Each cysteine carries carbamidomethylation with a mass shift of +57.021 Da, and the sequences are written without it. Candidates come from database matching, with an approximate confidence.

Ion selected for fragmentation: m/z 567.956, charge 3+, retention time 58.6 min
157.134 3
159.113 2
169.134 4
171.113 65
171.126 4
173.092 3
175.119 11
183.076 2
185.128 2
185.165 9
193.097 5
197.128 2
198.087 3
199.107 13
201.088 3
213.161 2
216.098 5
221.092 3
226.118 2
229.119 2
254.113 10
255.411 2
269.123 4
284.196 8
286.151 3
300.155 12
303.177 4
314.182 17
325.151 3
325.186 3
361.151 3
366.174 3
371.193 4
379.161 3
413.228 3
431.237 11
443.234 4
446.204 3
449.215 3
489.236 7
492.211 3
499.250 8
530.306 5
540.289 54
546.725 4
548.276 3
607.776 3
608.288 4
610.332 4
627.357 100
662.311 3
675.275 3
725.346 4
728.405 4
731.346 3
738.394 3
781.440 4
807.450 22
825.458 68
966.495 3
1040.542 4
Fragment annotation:
627.357	y5
825.458	y7
171.113	b2
807.450	y7-H2O
314.182	y5^2+
199.107	internal-PT
300.155	b3
175.119	y1
431.237	y3
499.250	b6
216.098	internal-SQ
530.306	y4
193.097	internal-GY-CO
728.405	y6
169.134	internal-PV-CO
1040.542	y9
610.332	y5-NH3
303.177	y2
371.193	b4
325.186	internal-PVQ
662.311	b7
361.151	internal-YSQ-H2O
379.161	internal-YSQ
286.151	y2-NH3
198.087	internal-SQ-H2O
201.088	internal-EA
221.092	internal-GY
413.228	y7^2+
173.092	internal-EA-CO
226.118	internal-QP
229.119	internal-VE
197.128	internal-PV
183.076	internal-EA-H2O
Top hit: AVEAAGYSQPTPVQQR [99%]
PTMs: none | Molecular formula: C73H116N22O25 | Explained intensity: 71% | Cleavages seen: 12 of 15 | Residues whose order the peaks leave open: A1-V2, A5-G6, S8-Q9

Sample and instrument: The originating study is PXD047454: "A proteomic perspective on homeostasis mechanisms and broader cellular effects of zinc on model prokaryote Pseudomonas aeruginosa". Species: Pseudomonas aeruginosa PAO1. Experimental condition: material: cells; medium: M9 minimal medium; time: 16 h (mid-log phase). The protein sample was treated with trypsin for digestion. Spectrometer: Q Exactive.